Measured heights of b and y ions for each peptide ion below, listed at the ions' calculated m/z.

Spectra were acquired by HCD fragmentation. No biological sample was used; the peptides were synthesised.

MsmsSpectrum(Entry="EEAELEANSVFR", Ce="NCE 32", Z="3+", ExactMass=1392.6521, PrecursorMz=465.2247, mz=[175.119,259.092,322.187,330.130,421.256,459.172,468.251,508.288,532.772,572.256,622.331,693.368,701.299,822.410,935.495], intensity=[66,31,100,23,25,30,4,38,12,15,96,90,10,36,10], ann=["y1","b2","y2","b3","y3","b4","y8(2+)","y4","y9(2+)","b5","y5","y6","b6","y7","y8"])

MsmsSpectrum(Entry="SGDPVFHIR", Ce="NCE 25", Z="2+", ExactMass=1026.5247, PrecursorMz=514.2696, mz=[145.061,175.119,260.088,286.669,288.203,336.203,357.140,384.729,425.262,442.243,456.209,470.754,572.330,603.277,671.399,740.336,768.452,853.420,883.478,940.500], intensity=[4,4,15,1,3,1,3,100,9,15,4,4,19,2,6,2,22,2,2,1], ann=["b2","y1","b3","y4(2+)","y2","y5(2+)","b4","y6(2+)","y3","y7(2+)","b5","y8(2+)","y4","b6","y5","b7","y6","b8","y7","y8"])

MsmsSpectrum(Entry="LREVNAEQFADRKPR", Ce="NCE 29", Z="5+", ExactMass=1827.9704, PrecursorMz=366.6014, mz=[136.589,175.119,186.127,200.121,270.192,272.172,278.688,306.677,336.201,342.195,371.720,399.235,400.267,445.254,498.303,509.283,573.804,609.323,612.346,683.383,812.426], intensity=[1,72,8,4,11,21,40,3,24,5,100,33,6,81,21,34,20,7,22,16,6], ann=["y2(2+)","y1","y4(3+)","b3(2+)","b2","y2","y4(2+)","b5(2+)","y5(2+)","b6(2+)","y6(2+)","b3","y3","y7(2+)","b4","y8(2+)","y9(2+)","y10(2+)","b5","b6","b7"])

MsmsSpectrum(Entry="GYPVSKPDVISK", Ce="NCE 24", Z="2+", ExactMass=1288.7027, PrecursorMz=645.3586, mz=[147.113,221.092,234.145,318.145,347.229,417.213,446.297,504.245,535.316,658.377,786.472,844.420,873.504,972.572,1056.572,1069.625], intensity=[4,3,5,4,1,2,3,2,100,7,1,2,6,2,2,4], ann=["y1","b2","y2","b3","y3","b4","y4","b5","y10(2+)","y6","y7","b8","y8","y9","b10","y10"])

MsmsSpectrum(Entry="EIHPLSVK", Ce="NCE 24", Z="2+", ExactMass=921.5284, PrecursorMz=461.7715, mz=[147.113,243.134,333.213,340.708,380.193,397.250,446.297,543.350,680.409,776.430], intensity=[30,7,5,79,43,12,5,100,33,8], ann=["y1","b2","y3","y6(2+)","b3","y7(2+)","y4","y5","y6","b7"])

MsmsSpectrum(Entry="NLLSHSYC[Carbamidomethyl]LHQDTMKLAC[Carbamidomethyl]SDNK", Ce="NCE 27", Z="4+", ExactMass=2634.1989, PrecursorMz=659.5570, mz=[147.113,228.134,261.156,341.218,584.278,623.245,641.792,690.973,694.282,705.821,736.659,765.670,785.359,792.357,803.365,807.367,850.880,914.927,1035.956], intensity=[17,44,41,17,11,14,12,7,18,11,28,67,15,53,100,15,7,10,15], ann=["y1","b2","y2","b3","y10(2+)","y5","y11(2+)","y17(3+)","y6","y12(2+)","y18(3+)","y19(3+)","b13(2+)","b20(3+)","y20(3+)","y7","b14(2+)","b15(2+)","y17(2+)"])

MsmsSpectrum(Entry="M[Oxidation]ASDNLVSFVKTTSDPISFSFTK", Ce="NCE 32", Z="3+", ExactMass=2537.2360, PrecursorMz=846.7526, mz=[147.113,219.080,248.160,306.112,395.229,463.753,482.261,535.182,629.329,648.266,716.361,729.877,779.412,829.445,852.946,896.462,926.498,945.996,1041.525,1117.073,1128.557,1160.589,1229.605,1330.652,1458.747], intensity=[14,62,21,10,14,12,27,7,21,10,35,22,7,12,10,29,100,18,14,13,30,32,27,45,20], ann=["y1","b2","y2","b3","y3","y8(2+)","y4","b5","y5","b6","y6","y13(2+)","y14(2+)","y7","y15(2+)","y16(2+)","y8","y17(2+)","y9","y20(2+)","y10","y21(2+)","y11","y12","y13"])

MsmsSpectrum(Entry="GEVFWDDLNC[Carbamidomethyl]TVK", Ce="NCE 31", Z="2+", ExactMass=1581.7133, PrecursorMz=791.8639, mz=[147.113,187.071,246.181,286.140,347.229,433.208,507.260,575.763,619.287,621.302,649.298,698.832,734.387,849.413,964.440,1150.520,1297.588,1396.657], intensity=[9,71,5,78,11,8,21,3,6,26,5,1,24,37,100,91,38,3], ann=["y1","b2","y2","b3","y3","b4","y4","y9(2+)","b5","y5","y10(2+)","y11(2+)","y6","y7","y8","y9","y10","y11"])